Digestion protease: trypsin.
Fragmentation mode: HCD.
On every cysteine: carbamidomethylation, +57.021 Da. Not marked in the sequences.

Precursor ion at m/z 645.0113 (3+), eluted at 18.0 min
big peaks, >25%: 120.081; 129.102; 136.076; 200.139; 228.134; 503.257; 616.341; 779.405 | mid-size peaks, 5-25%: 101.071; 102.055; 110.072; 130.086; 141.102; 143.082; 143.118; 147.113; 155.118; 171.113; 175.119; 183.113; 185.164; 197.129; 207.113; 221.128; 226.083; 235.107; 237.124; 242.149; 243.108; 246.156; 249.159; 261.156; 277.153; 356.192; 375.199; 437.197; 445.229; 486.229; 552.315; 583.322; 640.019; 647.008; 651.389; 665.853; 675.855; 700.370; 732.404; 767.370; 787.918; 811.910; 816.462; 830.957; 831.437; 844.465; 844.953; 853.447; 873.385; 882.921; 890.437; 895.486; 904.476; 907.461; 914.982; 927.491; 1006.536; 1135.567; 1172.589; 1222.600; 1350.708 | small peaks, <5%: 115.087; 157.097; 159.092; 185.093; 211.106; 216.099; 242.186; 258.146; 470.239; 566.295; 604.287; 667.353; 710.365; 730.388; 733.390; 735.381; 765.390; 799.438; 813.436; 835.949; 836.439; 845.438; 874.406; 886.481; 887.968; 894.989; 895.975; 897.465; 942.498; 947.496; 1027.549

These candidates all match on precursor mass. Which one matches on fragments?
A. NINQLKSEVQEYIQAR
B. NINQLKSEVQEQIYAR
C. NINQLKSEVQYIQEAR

Option C.

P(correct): 99%
Ion assignments: 101.071 (Imm-Q) | 102.055 (Imm-E) | 136.076 (Imm-Y) | 175.119 (y1) | 200.139 (a2) | 211.106 (b2-NH3) | 228.134 (b2) | 242.149 (int QL) | 242.186 (int LK) | 243.108 (int NQ) | 246.156 (y2) | 249.159 (int YI-CO) | 277.153 (int YI) | 356.192 (int INQ) | 375.199 (y3) | 445.229 (y7-H2O 2+) | 470.239 (b4) | 486.229 (y4-NH3) | 503.257 (y4) | 566.295 (b5-NH3) | 583.322 (b5) | 616.341 (y5) | 675.855 (y11 2+) | 779.405 (y6) | 787.918 (y13-NH3 2+) | 853.447 (y14 2+) | 890.437 (y7-NH3) | 907.461 (y7) | 927.491 (b8) | 1006.536 (y8) | 1135.567 (y9) | 1222.600 (y10) | 1350.708 (y11)